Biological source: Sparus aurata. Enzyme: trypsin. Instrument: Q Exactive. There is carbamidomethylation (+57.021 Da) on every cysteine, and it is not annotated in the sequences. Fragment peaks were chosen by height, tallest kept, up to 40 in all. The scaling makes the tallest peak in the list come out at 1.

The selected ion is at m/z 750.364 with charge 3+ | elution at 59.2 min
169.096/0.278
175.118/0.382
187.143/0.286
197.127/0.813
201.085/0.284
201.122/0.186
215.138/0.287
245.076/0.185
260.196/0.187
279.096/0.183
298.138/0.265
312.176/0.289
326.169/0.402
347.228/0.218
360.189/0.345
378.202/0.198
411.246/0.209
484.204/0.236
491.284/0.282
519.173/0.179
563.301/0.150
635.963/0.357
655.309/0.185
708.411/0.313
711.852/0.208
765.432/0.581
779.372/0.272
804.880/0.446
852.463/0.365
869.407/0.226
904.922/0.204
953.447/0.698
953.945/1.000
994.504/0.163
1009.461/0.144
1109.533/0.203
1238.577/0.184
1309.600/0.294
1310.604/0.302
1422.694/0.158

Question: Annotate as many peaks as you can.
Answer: y2 at 260.196, y3 at 347.228, y5 at 563.301, y7 at 779.372, y9 at 994.504, y10 at 1109.533, y11 at 1238.577, y12 at 1309.600, y12^2 at 655.309, y13 at 1422.694, y13^2 at 711.852, y15^2 at 804.880, y16^2 at 869.407, y17^2 at 904.922, y18^2 at 953.447, y18^3 at 635.963, b2 at 215.138, y19-17^2 at 1009.461, b2-18 at 197.127, b3-18 at 326.169, a2 at 187.143, int PA at 169.096, int AE at 201.085, int SL at 201.122, int ED at 245.076, int EPA at 298.138, int PAEGE at 484.204, y18^2+i at 953.945, y12+i at 1310.604

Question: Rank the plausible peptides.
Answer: LTEPAEGEIAEDSKTDTDSLK
Confidence: probable, 90%
Also possible: none